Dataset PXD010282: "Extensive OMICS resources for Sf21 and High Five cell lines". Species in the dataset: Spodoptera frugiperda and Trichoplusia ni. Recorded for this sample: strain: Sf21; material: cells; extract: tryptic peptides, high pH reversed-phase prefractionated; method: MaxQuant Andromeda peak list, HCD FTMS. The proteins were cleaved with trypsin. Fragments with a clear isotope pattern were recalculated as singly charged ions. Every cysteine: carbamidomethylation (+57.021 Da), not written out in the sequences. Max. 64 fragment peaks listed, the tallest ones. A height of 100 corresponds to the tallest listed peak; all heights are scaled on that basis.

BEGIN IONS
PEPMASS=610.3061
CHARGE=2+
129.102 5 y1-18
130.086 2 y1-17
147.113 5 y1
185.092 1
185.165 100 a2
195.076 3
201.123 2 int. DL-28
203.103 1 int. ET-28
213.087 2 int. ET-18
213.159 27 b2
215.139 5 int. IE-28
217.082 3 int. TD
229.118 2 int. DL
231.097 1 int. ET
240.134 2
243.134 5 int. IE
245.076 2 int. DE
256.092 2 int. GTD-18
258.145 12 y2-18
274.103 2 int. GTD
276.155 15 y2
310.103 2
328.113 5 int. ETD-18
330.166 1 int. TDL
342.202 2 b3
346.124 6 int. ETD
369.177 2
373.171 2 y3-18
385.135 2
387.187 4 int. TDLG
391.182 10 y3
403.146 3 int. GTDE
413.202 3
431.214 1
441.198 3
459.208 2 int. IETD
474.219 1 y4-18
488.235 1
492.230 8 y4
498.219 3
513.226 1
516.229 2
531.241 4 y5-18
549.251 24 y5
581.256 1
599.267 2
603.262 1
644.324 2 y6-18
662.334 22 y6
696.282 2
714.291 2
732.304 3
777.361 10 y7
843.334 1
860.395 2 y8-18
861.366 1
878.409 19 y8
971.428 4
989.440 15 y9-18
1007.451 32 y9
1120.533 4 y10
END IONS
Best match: VIETDLGTDEK 0.99
Elemental formula: C51H86N12O22 | Precursor mass error: -0.3 ppm | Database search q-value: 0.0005 | Neutral mass: 1218.598 Da | Order taken from the database: none